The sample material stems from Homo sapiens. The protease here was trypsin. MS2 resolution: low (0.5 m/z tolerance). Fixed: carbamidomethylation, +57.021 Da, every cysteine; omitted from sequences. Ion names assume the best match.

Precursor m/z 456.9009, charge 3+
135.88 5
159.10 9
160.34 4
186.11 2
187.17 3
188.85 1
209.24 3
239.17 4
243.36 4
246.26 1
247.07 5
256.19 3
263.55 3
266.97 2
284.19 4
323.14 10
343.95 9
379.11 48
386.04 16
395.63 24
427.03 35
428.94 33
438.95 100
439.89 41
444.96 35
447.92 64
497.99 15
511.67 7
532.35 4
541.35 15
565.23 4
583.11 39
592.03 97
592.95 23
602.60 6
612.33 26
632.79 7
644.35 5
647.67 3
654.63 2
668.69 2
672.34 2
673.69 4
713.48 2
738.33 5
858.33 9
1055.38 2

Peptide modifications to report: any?
No, none to report.

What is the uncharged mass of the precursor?
A neutral mass of 1367.681 Da follows from (m/z − 1.00728) × 3.

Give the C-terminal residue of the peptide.
Lysine, symbol K.

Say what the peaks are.
256.19 = y4²⁺, 386.04 = y7²⁺, 497.99 = y9²⁺, 541.35 = y10²⁺, 592.03 = y11²⁺, 187.17 = b2, 343.95 = b7²⁺, 858.33 = b9, 532.35 = y10-H2O²⁺, 159.10 = a2

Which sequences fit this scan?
{"SVTSHSSGDHVKK": 0.99}

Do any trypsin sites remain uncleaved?
Cleavage did not occur after K12; the total is 1.

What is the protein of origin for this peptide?
Inhibitor of Bruton tyrosine kinase (IBTK, Q9P2D0), residues 1214 to 1226.